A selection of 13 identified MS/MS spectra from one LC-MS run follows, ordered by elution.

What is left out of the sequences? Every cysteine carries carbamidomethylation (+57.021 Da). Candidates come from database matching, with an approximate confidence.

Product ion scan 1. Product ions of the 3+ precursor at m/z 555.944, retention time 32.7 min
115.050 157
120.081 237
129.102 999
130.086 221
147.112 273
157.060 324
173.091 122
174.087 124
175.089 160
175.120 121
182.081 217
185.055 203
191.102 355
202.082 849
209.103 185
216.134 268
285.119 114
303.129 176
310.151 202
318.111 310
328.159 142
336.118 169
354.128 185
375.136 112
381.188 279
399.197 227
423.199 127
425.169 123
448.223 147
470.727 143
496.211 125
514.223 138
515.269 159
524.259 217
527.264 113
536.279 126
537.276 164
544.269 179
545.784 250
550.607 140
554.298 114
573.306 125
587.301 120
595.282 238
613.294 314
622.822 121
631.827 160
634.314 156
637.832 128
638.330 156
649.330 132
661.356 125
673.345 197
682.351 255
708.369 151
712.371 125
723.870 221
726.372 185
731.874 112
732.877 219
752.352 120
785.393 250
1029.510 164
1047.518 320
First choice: SNTTSKPSHLVDAHTA (99%)
Marked peaks: 191.102 (y2), 328.159 (y3), 399.197 (y4), 514.223 (y5), 613.294 (y6), 726.372 (y7), 1047.518 (y10), 524.259 (y10^2), 631.827 (y12^2), 682.351 (y13^2), 732.877 (y14^2), 202.082 (b2), 303.129 (b3), 310.151 (b6^2), 470.727 (b9^2), 527.264 (b10^2), 634.314 (b12^2), 173.091 (y2-18), 381.188 (y4-18), 496.211 (y5-18), 595.282 (y6-18), 708.369 (y7-18), 1029.510 (y10-18), 622.822 (y12-18^2), 673.345 (y13-18^2), 723.870 (y14-18^2), 185.055 (b2-17), 285.119 (b3-18), 174.087 (a2), 209.103 (int. AH), 216.134 (int. SK), 423.199 (int. VDAH), 649.330 (int. PSHLVD)

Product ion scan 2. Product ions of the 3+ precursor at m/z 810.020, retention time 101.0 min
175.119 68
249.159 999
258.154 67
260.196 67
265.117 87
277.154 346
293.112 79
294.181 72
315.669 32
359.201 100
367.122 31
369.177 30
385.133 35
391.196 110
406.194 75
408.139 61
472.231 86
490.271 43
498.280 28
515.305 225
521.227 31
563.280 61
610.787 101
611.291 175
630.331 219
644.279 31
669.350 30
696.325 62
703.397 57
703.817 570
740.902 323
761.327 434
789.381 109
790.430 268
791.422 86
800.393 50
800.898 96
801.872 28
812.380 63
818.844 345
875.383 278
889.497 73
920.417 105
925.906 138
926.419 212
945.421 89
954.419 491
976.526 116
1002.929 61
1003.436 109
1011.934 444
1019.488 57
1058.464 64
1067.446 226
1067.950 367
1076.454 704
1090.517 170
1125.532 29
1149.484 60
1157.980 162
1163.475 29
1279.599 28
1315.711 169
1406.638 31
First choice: LYEDGTLDDGEYNPTDDRPSR (99%)
Marked peaks: 175.119 (y1), 359.201 (y3), 515.305 (y4), 258.154 (y4^2), 630.331 (y5), 315.669 (y5^2), 472.231 (y8^2), 610.787 (y10^2), 1406.638 (y12), 703.817 (y12^2), 761.327 (y13^2), 818.844 (y14^2), 875.383 (y15^2), 925.906 (y16^2), 954.419 (y17^2), 1011.934 (y18^2), 1076.454 (y19^2), 1157.980 (y20^2), 277.154 (b2), 406.194 (b3), 521.227 (b4), 498.280 (y4-17), 926.419 (y8-17), 945.421 (y17-18^2), 1002.929 (y18-18^2), 1003.436 (y18-17^2), 1067.446 (y19-18^2), 1067.950 (y19-17^2), 1149.484 (y20-17^2), 249.159 (a2), 265.117 (int. YE-28), 293.112 (int. YE), 408.139 (int. YED)

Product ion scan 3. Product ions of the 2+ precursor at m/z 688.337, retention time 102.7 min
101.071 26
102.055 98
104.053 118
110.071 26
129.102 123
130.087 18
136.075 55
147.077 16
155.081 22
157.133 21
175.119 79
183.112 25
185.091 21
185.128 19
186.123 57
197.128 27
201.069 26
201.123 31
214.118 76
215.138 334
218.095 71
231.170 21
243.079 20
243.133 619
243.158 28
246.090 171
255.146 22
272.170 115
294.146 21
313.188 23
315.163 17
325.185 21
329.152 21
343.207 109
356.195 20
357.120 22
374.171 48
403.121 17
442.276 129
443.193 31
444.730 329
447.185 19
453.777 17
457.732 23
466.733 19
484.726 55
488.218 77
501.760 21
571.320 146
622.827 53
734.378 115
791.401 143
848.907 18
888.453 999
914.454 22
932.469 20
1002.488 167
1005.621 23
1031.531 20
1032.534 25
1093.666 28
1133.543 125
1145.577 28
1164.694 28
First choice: LEMNPGYEVAPR (99%)
Marked peaks: 175.119 (y1), 272.170 (y2), 343.207 (y3), 442.276 (y4), 571.320 (y5), 734.378 (y6), 791.401 (y7), 888.453 (y8), 444.730 (y8^2), 1002.488 (y9), 501.760 (y9^2), 1133.543 (y10), 243.133 (b2), 374.171 (b3), 488.218 (b4), 255.146 (y2-17), 215.138 (a2), 155.081 (int. PG), 218.095 (int. MN-28), 246.090 (int. MN), 447.185 (int. PGYE), 102.055 (immonium E), 104.053 (immonium M), 136.075 (immonium Y)

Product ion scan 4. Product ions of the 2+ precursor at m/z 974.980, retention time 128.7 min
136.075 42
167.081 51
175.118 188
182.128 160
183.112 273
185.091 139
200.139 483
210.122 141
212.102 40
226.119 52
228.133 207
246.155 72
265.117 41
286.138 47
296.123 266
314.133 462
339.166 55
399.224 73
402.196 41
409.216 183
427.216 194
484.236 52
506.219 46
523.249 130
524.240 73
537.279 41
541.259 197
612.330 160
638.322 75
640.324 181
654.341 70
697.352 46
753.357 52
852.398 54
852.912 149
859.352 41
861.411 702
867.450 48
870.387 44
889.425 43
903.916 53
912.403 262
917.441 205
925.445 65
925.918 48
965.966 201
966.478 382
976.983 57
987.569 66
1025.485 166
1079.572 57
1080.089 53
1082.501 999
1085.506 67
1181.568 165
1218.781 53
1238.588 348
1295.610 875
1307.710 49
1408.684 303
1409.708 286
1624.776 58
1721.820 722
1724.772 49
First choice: QVPSELGGVGLCNTQYAR (98%)
Marked peaks: 175.118 (y1), 246.155 (y2), 409.216 (y3), 537.279 (y4), 638.322 (y5), 912.403 (y7), 1025.485 (y8), 1082.501 (y9), 1181.568 (y10), 1238.588 (y11), 1295.610 (y12), 1408.684 (y13), 1624.776 (y15), 1721.820 (y16), 861.411 (y16^2), 228.133 (b2), 541.259 (b5), 654.341 (b6), 867.450 (b9), 210.122 (b2-18), 523.249 (b5-18), 200.139 (a2), 965.966 (p-18^2), 167.081 (int. PS-18), 185.091 (int. PS), 296.123 (int. PSE-18), 314.133 (int. PSE), 427.216 (int. PSEL), 484.236 (int. PSELG), 136.075 (immonium Y)

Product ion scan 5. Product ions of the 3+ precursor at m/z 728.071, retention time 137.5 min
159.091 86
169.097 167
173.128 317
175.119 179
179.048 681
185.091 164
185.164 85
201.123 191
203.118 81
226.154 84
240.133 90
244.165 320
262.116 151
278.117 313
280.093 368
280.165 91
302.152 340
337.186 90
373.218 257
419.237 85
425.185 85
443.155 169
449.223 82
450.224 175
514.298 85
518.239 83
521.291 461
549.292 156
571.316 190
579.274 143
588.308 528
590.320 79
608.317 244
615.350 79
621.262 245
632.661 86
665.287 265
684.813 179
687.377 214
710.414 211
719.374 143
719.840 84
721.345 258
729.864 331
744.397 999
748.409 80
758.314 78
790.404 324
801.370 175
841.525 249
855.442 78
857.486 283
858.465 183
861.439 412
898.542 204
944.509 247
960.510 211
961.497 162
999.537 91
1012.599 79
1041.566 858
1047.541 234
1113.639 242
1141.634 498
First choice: YVRPVLIGNEPSLGVSQPTR (99%)
Marked peaks: 175.119 (y1), 373.218 (y3), 588.308 (y5), 687.377 (y6), 744.397 (y7), 857.486 (y8), 944.509 (y9), 1041.566 (y10), 521.291 (y10^2), 419.237 (b3), 615.350 (b5), 841.525 (b7), 898.542 (b8), 1012.599 (b9), 1141.634 (b10), 571.316 (b10^2), 748.409 (b14^2), 719.374 (y14-17^2), 1113.639 (a10)

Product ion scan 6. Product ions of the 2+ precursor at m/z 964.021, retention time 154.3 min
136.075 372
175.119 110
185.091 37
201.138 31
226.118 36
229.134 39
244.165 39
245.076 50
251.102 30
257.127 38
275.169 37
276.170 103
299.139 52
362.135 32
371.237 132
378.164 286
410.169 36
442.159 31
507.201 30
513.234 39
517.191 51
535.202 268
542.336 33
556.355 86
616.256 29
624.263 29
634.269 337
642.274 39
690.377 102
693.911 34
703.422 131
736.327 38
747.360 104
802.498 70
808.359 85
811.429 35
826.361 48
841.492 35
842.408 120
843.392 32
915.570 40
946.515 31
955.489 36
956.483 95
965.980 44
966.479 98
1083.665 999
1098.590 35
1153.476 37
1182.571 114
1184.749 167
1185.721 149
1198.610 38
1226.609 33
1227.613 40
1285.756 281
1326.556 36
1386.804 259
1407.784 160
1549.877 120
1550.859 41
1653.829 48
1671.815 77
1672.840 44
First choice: VDYYTTTPALVFGKPVR (99%)
Marked peaks: 175.119 (y1), 371.237 (y3), 556.355 (y5), 703.422 (y6), 802.498 (y7), 915.570 (y8), 1083.665 (y10), 542.336 (y10^2), 1285.756 (y12), 1386.804 (y13), 693.911 (y13^2), 1549.877 (y14), 378.164 (b3), 642.274 (b5), 1653.829 (b15), 624.263 (b5-18), 826.361 (b7-18), 955.489 (p-17^2), 442.159 (int. DYY), 136.075 (immonium Y)

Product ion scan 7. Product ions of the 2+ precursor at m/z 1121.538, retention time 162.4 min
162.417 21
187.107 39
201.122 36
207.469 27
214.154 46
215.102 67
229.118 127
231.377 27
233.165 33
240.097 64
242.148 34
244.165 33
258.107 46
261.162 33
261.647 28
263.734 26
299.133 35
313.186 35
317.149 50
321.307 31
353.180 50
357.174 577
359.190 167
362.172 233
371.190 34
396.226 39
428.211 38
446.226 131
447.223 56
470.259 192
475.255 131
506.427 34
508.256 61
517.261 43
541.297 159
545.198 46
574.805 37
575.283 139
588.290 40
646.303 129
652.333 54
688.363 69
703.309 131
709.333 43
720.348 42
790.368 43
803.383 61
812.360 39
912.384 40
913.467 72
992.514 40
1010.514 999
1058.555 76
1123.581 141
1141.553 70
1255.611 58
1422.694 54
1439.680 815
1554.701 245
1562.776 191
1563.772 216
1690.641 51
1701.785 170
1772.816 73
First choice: VEQIAFDPSNMPPGIEASPDK (99%)
Marked peaks: 359.190 (y3), 446.226 (y4), 517.261 (y5), 646.303 (y6), 913.467 (y9), 1010.514 (y10), 1141.553 (y11), 1255.611 (y12), 1439.680 (y14), 720.348 (y14^2), 1554.701 (y15), 1701.785 (y16), 1772.816 (y17), 229.118 (b2), 357.174 (b3), 470.259 (b4), 541.297 (b5), 688.363 (b6), 803.383 (b7), 428.211 (y4-18), 992.514 (y10-18), 201.122 (a2), 214.154 (int. QI-28), 240.097 (int. EQ-18), 242.148 (int. QI), 258.107 (int. EQ), 299.133 (int. PSN), 313.186 (int. QIA), 353.180 (int. EQI-18), 371.190 (int. EQI), 447.223 (int. IAFD)

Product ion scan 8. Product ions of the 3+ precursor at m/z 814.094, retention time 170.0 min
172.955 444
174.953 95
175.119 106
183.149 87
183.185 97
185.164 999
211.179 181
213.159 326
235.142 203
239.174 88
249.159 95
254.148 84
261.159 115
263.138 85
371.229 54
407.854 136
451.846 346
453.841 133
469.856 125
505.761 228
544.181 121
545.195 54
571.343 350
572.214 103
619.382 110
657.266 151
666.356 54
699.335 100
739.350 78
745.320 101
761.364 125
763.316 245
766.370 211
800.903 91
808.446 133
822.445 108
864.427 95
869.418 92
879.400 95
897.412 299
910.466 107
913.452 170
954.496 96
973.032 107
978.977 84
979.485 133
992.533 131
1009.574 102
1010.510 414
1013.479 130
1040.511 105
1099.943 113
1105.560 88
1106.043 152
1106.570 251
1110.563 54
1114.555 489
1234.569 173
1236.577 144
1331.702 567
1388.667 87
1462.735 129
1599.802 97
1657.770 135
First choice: VIGTLEEVHMPQNGINHPGITAL (90%)
Marked peaks: 571.343 (y6), 822.445 (y8), 1331.702 (y13), 666.356 (y13^2), 1462.735 (y14), 1599.802 (y15), 978.977 (y18^2), 1114.555 (y21^2), 213.159 (b2), 371.229 (b4), 1105.560 (y21-18^2), 1106.043 (y21-17^2), 800.903 (b15-18^2), 1110.563 (b21-18^2), 185.164 (a2), 979.485 (y18^2+i)

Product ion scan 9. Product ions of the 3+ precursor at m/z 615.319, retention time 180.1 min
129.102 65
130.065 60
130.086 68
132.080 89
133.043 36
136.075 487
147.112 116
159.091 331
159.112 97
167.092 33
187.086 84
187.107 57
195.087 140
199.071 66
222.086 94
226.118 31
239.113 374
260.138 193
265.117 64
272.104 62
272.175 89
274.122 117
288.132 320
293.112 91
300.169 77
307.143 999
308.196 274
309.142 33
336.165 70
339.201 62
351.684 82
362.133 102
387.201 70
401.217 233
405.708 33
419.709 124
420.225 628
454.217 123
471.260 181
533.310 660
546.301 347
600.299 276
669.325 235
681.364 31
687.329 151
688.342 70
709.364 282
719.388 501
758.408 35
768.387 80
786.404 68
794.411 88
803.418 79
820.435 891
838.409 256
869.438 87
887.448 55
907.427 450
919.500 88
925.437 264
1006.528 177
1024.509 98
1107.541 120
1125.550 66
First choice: THPPLYESVTWIICK (99%)
Marked peaks: 147.112 (y1), 307.143 (y2), 420.225 (y3), 533.310 (y4), 719.388 (y5), 820.435 (y6), 919.500 (y7), 1006.528 (y8), 803.418 (y13^2), 239.113 (b2), 336.165 (b3), 546.301 (b5), 709.364 (b6), 838.409 (b7), 419.709 (b7^2), 925.437 (b8), 1024.509 (b9), 1125.550 (b10), 129.102 (y1-18), 130.086 (y1-17), 351.684 (y5-17^2), 794.411 (y13-18^2), 907.427 (b8-18), 454.217 (b8-18^2), 1107.541 (b10-18), 681.364 (a6), 159.112 (int. SV-28), 187.107 (int. SV), 260.138 (int. TW-28), 265.117 (int. YE-28), 272.175 (int. WI-28), 274.122 (int. IC), 288.132 (int. TW), 293.112 (int. YE), 300.169 (int. WI), 308.196 (int. PPL), 387.201 (int. VTW), 401.217 (int. TWI), 471.260 (int. PPLY), 600.299 (int. PPLYE), 687.329 (int. PPLYES), 133.043 (immonium C(cam)), 136.075 (immonium Y), 159.091 (immonium W)

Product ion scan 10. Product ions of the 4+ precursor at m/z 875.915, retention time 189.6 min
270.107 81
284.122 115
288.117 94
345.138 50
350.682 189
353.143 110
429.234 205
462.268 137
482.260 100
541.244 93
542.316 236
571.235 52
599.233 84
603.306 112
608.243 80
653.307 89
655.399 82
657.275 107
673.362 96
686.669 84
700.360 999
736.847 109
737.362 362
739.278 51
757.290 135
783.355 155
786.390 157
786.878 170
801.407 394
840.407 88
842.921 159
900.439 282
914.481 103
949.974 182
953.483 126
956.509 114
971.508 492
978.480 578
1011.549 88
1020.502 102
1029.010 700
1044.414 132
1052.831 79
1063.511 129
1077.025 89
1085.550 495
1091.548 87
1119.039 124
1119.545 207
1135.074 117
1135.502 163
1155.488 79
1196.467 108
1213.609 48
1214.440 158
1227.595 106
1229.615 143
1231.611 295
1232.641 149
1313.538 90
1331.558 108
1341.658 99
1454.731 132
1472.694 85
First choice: SAEGPEGEGTESTVITGVDIVMNHHLQETSFTK (99%)
Marked peaks: 482.260 (y4), 840.407 (y7), 953.483 (y8), 1227.595 (y10), 1341.658 (y11), 1472.694 (y12), 736.847 (y12^2), 786.390 (y13^2), 842.921 (y14^2), 900.439 (y15^2), 949.974 (y16^2), 978.480 (y17^2), 1029.010 (y18^2), 1085.550 (y19^2), 1135.074 (y20^2), 1020.502 (y28^3), 1052.831 (y29^3), 288.117 (b3), 345.138 (b4), 571.235 (b6), 757.290 (b8), 1044.414 (b11), 1331.558 (b14), 1077.025 (y19-17^2), 270.107 (b3-18), 739.278 (b8-18), 1313.538 (b14-18), 284.122 (int. EGP)

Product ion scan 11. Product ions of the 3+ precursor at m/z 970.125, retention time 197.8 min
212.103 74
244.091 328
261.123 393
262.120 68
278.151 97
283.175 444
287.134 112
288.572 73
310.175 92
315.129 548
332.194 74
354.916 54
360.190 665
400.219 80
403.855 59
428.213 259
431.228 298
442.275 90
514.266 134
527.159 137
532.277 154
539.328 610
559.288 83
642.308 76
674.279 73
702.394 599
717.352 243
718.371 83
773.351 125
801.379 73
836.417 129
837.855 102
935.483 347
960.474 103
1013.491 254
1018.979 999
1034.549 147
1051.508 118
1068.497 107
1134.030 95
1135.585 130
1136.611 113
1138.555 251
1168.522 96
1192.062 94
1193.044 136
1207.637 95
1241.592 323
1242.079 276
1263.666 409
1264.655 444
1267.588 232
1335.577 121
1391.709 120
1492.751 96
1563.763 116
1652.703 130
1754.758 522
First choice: GDAAIVDMVPGKPMCVESFSDYPPLGR (99%)
Marked peaks: 442.275 (y4), 539.328 (y5), 702.394 (y6), 1051.508 (y9), 1138.555 (y10), 1267.588 (y11), 1754.758 (y15), 1018.979 (y18^2), 1134.030 (y20^2), 244.091 (b3), 315.129 (b4), 428.213 (b5), 642.308 (b7), 773.351 (b8), 287.134 (a4), 400.219 (a5), 261.123 (int. YP), 283.175 (int. PGK)

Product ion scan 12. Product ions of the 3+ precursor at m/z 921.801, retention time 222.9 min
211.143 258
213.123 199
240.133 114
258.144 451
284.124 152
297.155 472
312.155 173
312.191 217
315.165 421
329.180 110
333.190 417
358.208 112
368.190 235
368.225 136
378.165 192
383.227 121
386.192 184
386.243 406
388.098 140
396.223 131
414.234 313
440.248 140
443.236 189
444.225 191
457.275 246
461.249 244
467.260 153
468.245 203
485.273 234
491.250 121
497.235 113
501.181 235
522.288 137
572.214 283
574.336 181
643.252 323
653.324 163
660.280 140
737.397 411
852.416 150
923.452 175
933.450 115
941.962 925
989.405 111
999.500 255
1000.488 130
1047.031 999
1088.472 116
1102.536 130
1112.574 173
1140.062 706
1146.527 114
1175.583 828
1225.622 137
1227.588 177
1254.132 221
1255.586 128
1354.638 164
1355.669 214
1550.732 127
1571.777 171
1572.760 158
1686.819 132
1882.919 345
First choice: GVTGVAGEPLPVDSEKDIFDYIQWK (99%)
Marked peaks: 333.190 (y2), 461.249 (y3), 574.336 (y4), 737.397 (y5), 852.416 (y6), 999.500 (y7), 1112.574 (y8), 1571.777 (y12), 1882.919 (y15), 941.962 (y15^2), 1047.031 (y17^2), 1140.062 (y19^2), 1175.583 (y20^2), 258.144 (b3), 315.165 (b4), 414.234 (b5), 485.273 (b6), 443.236 (y3-18), 444.225 (y3-17), 933.450 (y15-17^2), 240.133 (b3-18), 297.155 (b4-18), 396.223 (b5-18), 467.260 (b6-18), 653.324 (b8-18), 457.275 (a6), 211.143 (int. PL), 284.124 (int. GEP), 312.155 (int. PVD), 329.180 (int. TGVA), 522.288 (int. PLPVD)

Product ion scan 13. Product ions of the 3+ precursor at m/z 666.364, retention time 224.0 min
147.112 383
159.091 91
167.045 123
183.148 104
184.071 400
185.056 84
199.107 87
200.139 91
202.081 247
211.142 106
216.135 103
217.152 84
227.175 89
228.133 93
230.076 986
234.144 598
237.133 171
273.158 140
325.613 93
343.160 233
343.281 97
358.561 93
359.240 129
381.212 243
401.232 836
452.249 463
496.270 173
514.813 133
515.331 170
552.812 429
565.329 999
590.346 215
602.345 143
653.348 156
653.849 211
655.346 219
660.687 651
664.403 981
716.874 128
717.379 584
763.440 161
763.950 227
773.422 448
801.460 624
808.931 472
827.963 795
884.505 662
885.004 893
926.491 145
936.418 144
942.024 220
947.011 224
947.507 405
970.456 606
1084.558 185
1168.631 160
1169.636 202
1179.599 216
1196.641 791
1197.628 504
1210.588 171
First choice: NDLENLRDLLHVLAFSK (99%)
Marked peaks: 147.112 (y1), 234.144 (y2), 381.212 (y3), 452.249 (y4), 565.329 (y5), 664.403 (y6), 801.460 (y7), 401.232 (y7^2), 763.440 (y13^2), 827.963 (y14^2), 884.505 (y15^2), 942.024 (y16^2), 230.076 (b2), 343.160 (b3), 970.456 (b8), 716.874 (b12^2), 773.422 (b13^2), 808.931 (b14^2), 216.135 (y2-18), 1179.599 (b10-17), 202.081 (a2), 660.687 (p-17^3), 200.139 (int. NL-28), 227.175 (int. LL), 228.133 (int. NL), 237.133 (int. HV), 885.004 (y15^2+i)

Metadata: Material from Homo sapiens was analysed. Conditions of this sample: strain: K562; treatment: none (nuclear proteome); extract: nuclear extract, FASP digest; method: label-free, UPS2 spike-in. Fragmentation: HCD.